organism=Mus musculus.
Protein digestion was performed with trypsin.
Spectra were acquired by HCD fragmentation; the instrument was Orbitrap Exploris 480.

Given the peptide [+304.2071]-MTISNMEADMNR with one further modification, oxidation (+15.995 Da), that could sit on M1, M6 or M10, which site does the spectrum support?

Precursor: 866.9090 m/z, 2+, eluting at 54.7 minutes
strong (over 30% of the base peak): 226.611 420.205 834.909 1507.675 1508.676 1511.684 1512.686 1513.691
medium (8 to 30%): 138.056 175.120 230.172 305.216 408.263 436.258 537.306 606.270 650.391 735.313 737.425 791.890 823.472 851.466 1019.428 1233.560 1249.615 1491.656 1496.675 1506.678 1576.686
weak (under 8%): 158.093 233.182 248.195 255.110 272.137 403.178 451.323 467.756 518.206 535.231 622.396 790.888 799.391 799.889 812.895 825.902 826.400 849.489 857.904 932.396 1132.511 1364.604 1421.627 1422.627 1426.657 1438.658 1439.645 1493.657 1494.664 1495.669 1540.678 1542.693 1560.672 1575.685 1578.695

A fit to y3 at 420.205, y5 at 606.270 and y6 at 735.313 is obtained with M6 and not with M10. The fragment evidence, b1 at 436.258, b2 at 537.306 and b3 at 650.391, agrees with M6 but not with M1. With the modification at M6, the peptide reads [+304.2071]-MTISNM[+15.9949]EADMNR.

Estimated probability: 0.99
Annotation:
158.093,y1-NH3
175.120,y1
272.137,y2-NH3
305.216,whole tag
403.178,y3-NH3
408.263,a1
420.205,y3
436.258,b1
518.206,y4-NH3
535.231,y4
537.306,b2
606.270,y5
622.396,a3
650.391,b3
735.313,y6
737.425,b4
823.472,a5
834.909,precursor-CH4SO++
851.466,b5
857.904,precursor-H2O++
932.396,y8-CH4SO
1019.428,y9-CH4SO
1132.511,y10-CH4SO
1233.560,y11-CH4SO
1249.615,b9-CH4SO
1540.678,b11-H2O